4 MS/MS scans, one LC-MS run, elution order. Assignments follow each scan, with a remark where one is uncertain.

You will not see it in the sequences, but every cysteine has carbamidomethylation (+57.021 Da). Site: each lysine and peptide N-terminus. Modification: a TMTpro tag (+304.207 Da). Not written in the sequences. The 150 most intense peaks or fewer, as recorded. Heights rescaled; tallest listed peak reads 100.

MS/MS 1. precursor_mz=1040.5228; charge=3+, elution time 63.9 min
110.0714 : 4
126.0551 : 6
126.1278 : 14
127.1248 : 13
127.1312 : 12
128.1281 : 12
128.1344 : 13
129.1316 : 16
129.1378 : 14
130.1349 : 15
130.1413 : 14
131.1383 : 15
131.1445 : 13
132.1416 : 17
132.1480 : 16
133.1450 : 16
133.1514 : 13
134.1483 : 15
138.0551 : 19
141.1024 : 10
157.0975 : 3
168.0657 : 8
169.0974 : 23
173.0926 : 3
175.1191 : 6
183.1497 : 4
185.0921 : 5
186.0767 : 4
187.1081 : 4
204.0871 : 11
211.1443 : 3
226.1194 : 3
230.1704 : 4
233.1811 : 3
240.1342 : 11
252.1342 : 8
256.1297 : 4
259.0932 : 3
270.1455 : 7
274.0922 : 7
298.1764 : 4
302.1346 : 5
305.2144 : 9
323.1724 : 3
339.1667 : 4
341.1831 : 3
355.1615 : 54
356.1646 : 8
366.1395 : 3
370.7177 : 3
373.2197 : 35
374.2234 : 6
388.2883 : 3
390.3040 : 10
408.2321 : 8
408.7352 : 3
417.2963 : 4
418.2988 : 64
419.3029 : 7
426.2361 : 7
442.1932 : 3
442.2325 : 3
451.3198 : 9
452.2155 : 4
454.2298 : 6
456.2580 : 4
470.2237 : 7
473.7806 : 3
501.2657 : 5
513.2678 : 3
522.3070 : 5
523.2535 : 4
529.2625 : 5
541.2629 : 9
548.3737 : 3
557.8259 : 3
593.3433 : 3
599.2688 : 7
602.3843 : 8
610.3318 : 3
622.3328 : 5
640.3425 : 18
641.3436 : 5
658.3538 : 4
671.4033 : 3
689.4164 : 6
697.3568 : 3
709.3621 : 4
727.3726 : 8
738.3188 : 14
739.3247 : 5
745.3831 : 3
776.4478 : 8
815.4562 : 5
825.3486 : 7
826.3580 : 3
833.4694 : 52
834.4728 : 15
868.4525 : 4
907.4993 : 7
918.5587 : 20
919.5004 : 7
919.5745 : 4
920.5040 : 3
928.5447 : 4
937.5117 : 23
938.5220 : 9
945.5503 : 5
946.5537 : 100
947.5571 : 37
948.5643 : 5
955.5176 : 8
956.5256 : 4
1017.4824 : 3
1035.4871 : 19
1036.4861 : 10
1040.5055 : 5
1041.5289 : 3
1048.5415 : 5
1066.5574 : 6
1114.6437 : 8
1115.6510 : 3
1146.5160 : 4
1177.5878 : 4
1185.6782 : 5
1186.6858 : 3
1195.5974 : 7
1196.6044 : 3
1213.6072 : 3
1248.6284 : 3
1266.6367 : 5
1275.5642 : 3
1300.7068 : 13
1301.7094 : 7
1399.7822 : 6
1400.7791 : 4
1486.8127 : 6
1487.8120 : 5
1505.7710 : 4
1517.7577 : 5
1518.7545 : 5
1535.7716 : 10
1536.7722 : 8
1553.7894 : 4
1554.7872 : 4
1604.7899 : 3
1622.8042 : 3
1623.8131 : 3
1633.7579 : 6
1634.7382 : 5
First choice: LPSSSGLPAADVSPATAEEPLSPST[+79.9663]PTR
Confidence: 95%
What each peak is: 946.5537 = b7; 418.2988 = b1; 355.1615 = PAAD internal; 833.4694 = b6; 947.5571 = b7 iso1; 373.2197 = y3; 169.0974 = PA internal; 937.5117 = y9-98; 918.5587 = a7; 1035.4871 = y9; 640.3425 = y6-98; 132.1416 = reporter; 133.1450 = reporter; 132.1480 = reporter; 129.1316 = reporter; 131.1383 = reporter; 134.1483 = reporter; 834.4728 = b6 iso1; 130.1349 = reporter; 129.1378 = reporter; 738.3188 = y6; 130.1413 = reporter; 126.1278 = reporter; 127.1248 = reporter; 1300.7068 = b11; 128.1344 = reporter; 133.1514 = reporter; 131.1445 = reporter; 128.1281 = reporter; 127.1312 = reporter; 240.1342 = PAA internal; 141.1024 = PA-28 internal; 1535.7716 = y15-98; 1036.4861 = y9 iso1; 390.3040 = a1; 541.2629 = PAADVS internal; 938.5220 = y9-98 iso1; 305.2144 = cleaved tag; 1536.7722 = y15-98 iso1; 252.1342 = PAT-18 internal; 602.3843 = b3; 727.3726 = y7-98; 1114.6437 = b9; 356.1646 = PAAD internal iso1; 776.4478 = b5; 599.2688 = PATAEE internal; 1301.7094 = b11 iso1; 419.3029 = b1 iso1; 1195.5974 = y11-98; 825.3486 = y7; 270.1455 = PAT internal; 470.2237 = PATAE internal; 1486.8127 = b13; 1066.5574 = y10-98; 454.2298 = PAADV internal; 1399.7822 = b12; 689.4164 = b4; 374.2234 = y3 iso1; 1633.7579 = y15; 175.1191 = y1; 815.4562 = b6-18; 185.0921 = PS internal; 1266.6367 = y12-98; 739.3247 = y6 iso1; 1487.8120 = b13 iso1; 641.3436 = y6-98 iso1; 948.5643 = b7 iso2; 1185.6782 = b10; 302.1346 = DVS internal; 529.2625 = PSSSGL internal; 1400.7791 = b12 iso1; 183.1497 = LP-28 internal; 1146.5160 = y10-18; 256.1297 = SPA internal; 298.1764 = PLS internal; 928.5447 = b7-18; 187.1081 = VS internal; 456.2580 = y4-98; 341.1831 = PATA internal; 1622.8042 = y16-98; 173.0926 = AT internal; 1196.6044 = y11-98 iso1; 1275.5642 = y11-18; 1623.8131 = y16-98 iso1; 1115.6510 = b9 iso1; 1017.4824 = y9-18; 211.1443 = LP internal; 157.0975 = PS-28 internal; 1186.6858 = b10 iso1; 826.3580 = y7 iso1; 671.4033 = b4-18; 259.0932 = EE internal

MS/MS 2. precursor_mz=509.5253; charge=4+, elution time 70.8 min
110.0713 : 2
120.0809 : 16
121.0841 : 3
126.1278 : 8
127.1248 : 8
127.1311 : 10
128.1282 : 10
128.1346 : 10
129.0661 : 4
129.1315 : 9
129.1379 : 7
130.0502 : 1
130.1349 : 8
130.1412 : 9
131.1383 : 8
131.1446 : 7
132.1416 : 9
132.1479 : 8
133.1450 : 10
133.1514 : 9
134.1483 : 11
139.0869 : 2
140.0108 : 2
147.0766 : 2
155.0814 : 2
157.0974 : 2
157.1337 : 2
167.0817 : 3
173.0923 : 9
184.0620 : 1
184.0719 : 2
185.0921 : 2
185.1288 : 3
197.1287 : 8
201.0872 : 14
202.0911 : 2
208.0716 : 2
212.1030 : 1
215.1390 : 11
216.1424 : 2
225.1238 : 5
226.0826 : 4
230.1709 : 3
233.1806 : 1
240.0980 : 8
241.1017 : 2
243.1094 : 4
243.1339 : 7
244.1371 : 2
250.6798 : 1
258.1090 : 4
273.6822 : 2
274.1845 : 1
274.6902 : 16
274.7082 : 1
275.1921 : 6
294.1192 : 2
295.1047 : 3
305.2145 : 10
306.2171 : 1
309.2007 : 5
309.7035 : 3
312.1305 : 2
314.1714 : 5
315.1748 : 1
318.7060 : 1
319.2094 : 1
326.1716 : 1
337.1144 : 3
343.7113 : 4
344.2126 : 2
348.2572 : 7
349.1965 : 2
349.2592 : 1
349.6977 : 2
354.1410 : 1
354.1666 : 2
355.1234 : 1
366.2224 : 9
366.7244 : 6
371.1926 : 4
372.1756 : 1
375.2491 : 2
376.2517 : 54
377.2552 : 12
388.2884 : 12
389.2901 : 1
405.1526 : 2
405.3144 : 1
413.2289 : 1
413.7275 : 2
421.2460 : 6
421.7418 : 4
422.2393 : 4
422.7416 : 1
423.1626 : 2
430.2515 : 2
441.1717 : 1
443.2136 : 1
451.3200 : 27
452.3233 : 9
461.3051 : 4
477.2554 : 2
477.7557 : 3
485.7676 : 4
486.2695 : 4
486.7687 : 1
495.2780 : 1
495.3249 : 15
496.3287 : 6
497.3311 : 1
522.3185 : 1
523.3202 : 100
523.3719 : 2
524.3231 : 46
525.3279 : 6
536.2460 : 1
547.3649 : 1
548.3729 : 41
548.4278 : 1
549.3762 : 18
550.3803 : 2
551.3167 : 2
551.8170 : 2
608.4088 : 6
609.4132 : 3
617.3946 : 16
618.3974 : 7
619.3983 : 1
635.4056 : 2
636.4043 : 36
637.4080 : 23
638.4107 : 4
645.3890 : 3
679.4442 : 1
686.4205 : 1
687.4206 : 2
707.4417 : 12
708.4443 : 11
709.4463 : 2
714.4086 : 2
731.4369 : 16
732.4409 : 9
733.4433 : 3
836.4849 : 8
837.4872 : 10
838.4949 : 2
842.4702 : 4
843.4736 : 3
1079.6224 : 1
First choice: AFLAELEQNS[+79.9663]PK
Confidence: 99%
What each peak is: 523.3202 = b2; 376.2517 = b1; 524.3231 = b2 iso1; 548.3729 = y2; 636.4043 = b3; 451.3200 = y1; 637.4080 = b3 iso1; 549.3762 = y2 iso1; 120.0809 = F immonium; 274.6902 = y2^2; 731.4369 = y4-98; 617.3946 = y3-98; 495.3249 = a2; 201.0872 = AE internal; 707.4417 = b4; 377.2552 = b1 iso1; 708.4443 = b4 iso1; 215.1390 = EL-28 internal; 134.1483 = reporter; 127.1311 = reporter; 128.1346 = reporter; 305.2145 = cleaved tag; 133.1450 = reporter; 128.1282 = reporter; 366.2224 = y4-98^2; 732.4409 = y4-98 iso1; 129.1315 = reporter; 132.1416 = reporter; 133.1514 = reporter; 130.1412 = reporter; 452.3233 = y1 iso1; 173.0923 = AE-28 internal; 132.1479 = reporter; 131.1383 = reporter; 130.1349 = reporter; 126.1278 = reporter; 240.0980 = EQ-18 internal; 127.1248 = reporter; 836.4849 = b5; 618.3974 = y3-98 iso1; 129.1379 = reporter; 348.2572 = a1; 131.1446 = reporter; 243.1339 = EL internal; 275.1921 = y2^2 iso1; 525.3279 = b2 iso2; 608.4088 = a3; 366.7244 = y4-98^2 iso1; 496.3287 = a2 iso1; 309.2007 = y3-98^2; 314.1714 = LAE internal; 225.1238 = EL-18 internal; 638.4107 = b3 iso2; 258.1090 = EQ internal; 371.1926 = LEQ internal; 243.1094 = QN internal; 309.7035 = y3-98^2 iso1; 733.4433 = y4-98 iso2; 185.1288 = LA internal; 609.4132 = a3 iso1; 121.0841 = F immonium iso1; 354.1666 = ELE-18 internal; 430.2515 = y5-98^2; 244.1371 = EL internal iso1; 709.4463 = b4 iso2; 202.0911 = AE internal iso1; 157.1337 = LA-28 internal; 216.1424 = EL-28 internal iso1; 550.3803 = y2 iso2; 551.3167 = y7-98^2; 241.1017 = EQ-18 internal iso1; 443.2136 = AELE internal; 679.4442 = a4; 497.3311 = a2 iso2; 315.1748 = LAE internal iso1; 349.2592 = a1 iso1; 619.3983 = y3-98 iso2; 306.2171 = cleaved tag iso1; 372.1756 = ELE internal

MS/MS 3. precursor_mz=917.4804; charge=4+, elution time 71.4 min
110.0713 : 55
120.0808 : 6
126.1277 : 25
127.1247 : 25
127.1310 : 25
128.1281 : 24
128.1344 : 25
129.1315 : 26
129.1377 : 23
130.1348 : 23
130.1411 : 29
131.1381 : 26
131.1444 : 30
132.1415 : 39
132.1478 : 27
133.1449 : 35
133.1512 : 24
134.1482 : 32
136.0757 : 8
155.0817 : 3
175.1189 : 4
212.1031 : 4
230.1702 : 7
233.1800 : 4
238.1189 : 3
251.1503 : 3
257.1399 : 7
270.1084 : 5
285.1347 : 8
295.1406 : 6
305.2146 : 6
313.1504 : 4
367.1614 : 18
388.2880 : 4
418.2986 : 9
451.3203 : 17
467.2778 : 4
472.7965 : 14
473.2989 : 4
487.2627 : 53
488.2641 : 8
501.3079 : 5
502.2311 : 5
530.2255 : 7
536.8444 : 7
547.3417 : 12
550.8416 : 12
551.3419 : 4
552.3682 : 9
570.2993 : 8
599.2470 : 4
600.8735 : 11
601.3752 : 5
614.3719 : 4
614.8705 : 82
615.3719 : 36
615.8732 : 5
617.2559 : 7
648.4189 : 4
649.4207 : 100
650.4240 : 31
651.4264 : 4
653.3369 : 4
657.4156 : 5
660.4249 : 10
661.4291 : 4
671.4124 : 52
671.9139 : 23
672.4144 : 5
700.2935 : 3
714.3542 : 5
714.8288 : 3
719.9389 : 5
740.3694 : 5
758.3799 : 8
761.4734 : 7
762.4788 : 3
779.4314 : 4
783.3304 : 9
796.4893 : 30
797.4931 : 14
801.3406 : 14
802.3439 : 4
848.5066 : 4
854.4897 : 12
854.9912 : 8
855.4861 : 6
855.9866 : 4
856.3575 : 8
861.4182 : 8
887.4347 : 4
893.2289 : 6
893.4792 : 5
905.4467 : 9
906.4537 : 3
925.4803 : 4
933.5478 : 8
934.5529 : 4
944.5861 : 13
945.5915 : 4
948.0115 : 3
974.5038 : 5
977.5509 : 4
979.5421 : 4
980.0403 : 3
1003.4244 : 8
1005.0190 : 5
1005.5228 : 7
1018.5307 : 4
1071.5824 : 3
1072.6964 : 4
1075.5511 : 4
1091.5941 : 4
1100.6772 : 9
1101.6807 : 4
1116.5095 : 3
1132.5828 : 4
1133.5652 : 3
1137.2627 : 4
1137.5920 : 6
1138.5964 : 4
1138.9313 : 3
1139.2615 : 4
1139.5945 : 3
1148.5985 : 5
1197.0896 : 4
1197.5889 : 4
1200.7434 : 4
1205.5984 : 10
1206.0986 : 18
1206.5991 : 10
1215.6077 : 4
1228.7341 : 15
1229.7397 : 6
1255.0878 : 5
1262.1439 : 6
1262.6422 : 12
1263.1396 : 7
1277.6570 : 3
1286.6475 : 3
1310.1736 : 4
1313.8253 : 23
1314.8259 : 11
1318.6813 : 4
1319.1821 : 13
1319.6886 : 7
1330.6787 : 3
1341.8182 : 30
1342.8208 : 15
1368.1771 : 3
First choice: LEITSENGEKS[+79.9663]DDGTQDLLHFPTK
Confidence: 85%
What each peak is: 649.4207 = y3; 110.0713 = H immonium; 132.1415 = reporter; 133.1449 = reporter; 134.1482 = reporter; 650.4240 = y3 iso1; 131.1444 = reporter; 796.4893 = y4; 130.1411 = reporter; 132.1478 = reporter; 129.1315 = reporter; 131.1381 = reporter; 127.1247 = reporter; 127.1310 = reporter; 126.1277 = reporter; 128.1344 = reporter; 128.1281 = reporter; 133.1512 = reporter; 129.1377 = reporter; 130.1348 = reporter; 1206.0986 = b17-98^2 iso1; 451.3203 = y1; 797.4931 = y4 iso1; 1319.1821 = b19-98^2 iso1; 1262.6422 = b18-98^2 iso1; 547.3417 = b2; 660.4249 = b3; 1206.5991 = b17-98^2 iso2; 1205.5984 = b17-98^2; 552.3682 = y2; 418.2986 = b1; 933.5478 = y5; 1319.6886 = b19-98^2 iso2; 761.4734 = b4; 1005.5228 = b13-98^2 iso1; 1263.1396 = b18-98^2 iso2; 305.2146 = cleaved tag; 120.0808 = F immonium; 1262.1439 = b18-98^2; 1005.0190 = b13-98^2; 977.5509 = b6; 1318.6813 = b19-98^2; 1091.5941 = b7; 934.5529 = y5 iso1; 661.4291 = b3 iso1; 651.4264 = y3 iso2; 467.2778 = y5^2; 848.5066 = b5; 1277.6570 = b9; 762.4788 = b4 iso1

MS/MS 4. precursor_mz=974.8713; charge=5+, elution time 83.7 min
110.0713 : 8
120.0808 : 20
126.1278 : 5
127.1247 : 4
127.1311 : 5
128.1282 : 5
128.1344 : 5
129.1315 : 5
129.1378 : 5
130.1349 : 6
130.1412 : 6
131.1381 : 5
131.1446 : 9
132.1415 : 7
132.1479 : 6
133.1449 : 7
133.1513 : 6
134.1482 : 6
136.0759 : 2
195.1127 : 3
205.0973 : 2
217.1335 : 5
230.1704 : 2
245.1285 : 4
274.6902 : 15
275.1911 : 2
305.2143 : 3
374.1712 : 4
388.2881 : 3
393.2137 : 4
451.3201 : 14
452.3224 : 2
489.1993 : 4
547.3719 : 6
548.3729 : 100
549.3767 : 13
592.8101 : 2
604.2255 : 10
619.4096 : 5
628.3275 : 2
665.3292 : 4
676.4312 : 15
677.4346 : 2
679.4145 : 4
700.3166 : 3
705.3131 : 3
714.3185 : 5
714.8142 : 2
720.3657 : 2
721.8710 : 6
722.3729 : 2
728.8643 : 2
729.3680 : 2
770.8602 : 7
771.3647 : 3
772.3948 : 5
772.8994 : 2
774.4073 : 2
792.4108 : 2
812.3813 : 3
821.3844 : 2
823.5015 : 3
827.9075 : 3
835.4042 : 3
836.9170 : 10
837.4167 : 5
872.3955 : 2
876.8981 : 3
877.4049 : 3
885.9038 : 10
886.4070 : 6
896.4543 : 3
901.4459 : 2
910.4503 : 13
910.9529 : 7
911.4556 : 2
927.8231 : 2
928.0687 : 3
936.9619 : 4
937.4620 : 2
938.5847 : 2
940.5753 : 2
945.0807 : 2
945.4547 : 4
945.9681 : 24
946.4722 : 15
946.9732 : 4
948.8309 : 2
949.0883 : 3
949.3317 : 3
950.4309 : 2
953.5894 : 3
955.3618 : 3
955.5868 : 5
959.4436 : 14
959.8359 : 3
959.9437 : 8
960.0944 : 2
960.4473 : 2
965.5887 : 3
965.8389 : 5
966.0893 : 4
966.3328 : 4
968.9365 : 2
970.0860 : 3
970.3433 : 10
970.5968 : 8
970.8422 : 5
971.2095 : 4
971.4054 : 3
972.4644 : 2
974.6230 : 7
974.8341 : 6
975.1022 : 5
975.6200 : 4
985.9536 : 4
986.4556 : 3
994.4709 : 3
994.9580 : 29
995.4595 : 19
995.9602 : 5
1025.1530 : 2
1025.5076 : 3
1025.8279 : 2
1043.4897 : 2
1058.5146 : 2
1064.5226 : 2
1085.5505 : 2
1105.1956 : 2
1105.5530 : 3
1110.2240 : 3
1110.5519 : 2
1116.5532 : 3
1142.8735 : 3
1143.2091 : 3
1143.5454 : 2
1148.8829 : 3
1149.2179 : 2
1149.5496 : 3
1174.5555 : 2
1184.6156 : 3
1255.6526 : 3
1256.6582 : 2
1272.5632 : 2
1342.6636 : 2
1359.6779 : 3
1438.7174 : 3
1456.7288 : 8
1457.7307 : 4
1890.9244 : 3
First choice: SNT[+79.9663]QGPAYSHLTEFAPPPTPMVDHLVASNPFEDDFGAPK
Confidence: 45%
Other contenders: S[+79.9663]NTQGPAYSHLTEFAPPPTPMVDHLVASNPFEDDFGAPK [25%]; SNTQGPAYS[+79.9663]HLTEFAPPPTPMVDHLVASNPFEDDFGAPK [20%]
The doubt is over which residue is modified.
What each peak is for the leading candidate: 548.3729 = y2; 994.9580 = b15^2; 945.9681 = b15-98^2; 120.0808 = F immonium; 995.4595 = b15^2 iso1; 676.4312 = y4; 946.4722 = b15-98^2 iso1; 274.6902 = y2^2; 959.4436 = b14^2; 451.3201 = y1; 549.3767 = y2 iso1; 910.4503 = b14-98^2; 604.2255 = PFEDD internal; 885.9038 = b13^2; 836.9170 = b13-98^2; 131.1446 = reporter; 959.9437 = b14^2 iso1; 110.0713 = H immonium; 910.9529 = b14-98^2 iso1; 770.8602 = b11^2; 133.1449 = reporter; 132.1415 = reporter; 134.1482 = reporter; 133.1513 = reporter; 130.1412 = reporter; 721.8710 = b11-98^2; 132.1479 = reporter; 130.1349 = reporter; 886.4070 = b13^2 iso1; 126.1278 = reporter; 837.4167 = b13-98^2 iso1; 128.1344 = reporter; 714.3185 = b10^2; 995.9602 = b15^2 iso2; 127.1311 = reporter; 128.1282 = reporter; 131.1381 = reporter; 619.4096 = y3; 217.1335 = PF-28 internal; 772.3948 = b12-98^2; 129.1315 = reporter; 129.1378 = reporter; 489.1993 = PFED internal; 127.1247 = reporter; 985.9536 = b15-18^2; 374.1712 = PFE internal; 245.1285 = PF internal; 393.2137 = PPPT internal; 946.9732 = b15-98^2 iso2; 812.3813 = b12-18^2; 705.3131 = b10-18^2; 195.1127 = PP internal; 1148.8829 = b29^3; 771.3647 = b11^2 iso1; 986.4556 = b15-18^2 iso1; 305.2143 = cleaved tag; 1105.5530 = b8-98; 876.8981 = b13-18^2; 877.4049 = b13-18^2 iso1; 1890.9244 = b15-98; 1149.5496 = b29^3 iso2; 823.5015 = y5; 677.4346 = y4 iso1; 722.3729 = b11-98^2 iso1; 452.3224 = y1 iso1; 950.4309 = b14-18^2; 911.4556 = b14-98^2 iso2; 821.3844 = b12^2; 1025.1530 = b25^3; 275.1911 = y2^2 iso1; 772.8994 = b12-98^2 iso1; 136.0759 = Y immonium; 774.4073 = b5-98; 714.8142 = b10^2 iso1; 1149.2179 = b29^3 iso1; 1043.4897 = b16^2; 960.4473 = b14^2 iso2; 205.0973 = FG internal; 1272.5632 = b9-18

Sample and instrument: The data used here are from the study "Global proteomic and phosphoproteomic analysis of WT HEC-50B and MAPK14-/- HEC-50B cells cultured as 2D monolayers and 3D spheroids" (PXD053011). Species: Homo sapiens. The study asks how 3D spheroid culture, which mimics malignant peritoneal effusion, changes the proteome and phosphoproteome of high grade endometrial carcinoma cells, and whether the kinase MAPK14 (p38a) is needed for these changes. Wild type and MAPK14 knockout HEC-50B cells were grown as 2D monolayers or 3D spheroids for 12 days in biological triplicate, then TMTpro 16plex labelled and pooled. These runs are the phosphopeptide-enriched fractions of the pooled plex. Recorded for this sample: strain: HEC-50B; material: cells; time: 12 days culture; extract: phosphopeptides (Fe-NTA enrichment); mixed conditions: wild type and MAPK14 knockout, 2D monolayer and 3D spheroid; fraction: 3. Protein digestion was performed with trypsin. Acquisition: HCD on Orbitrap Exploris 480.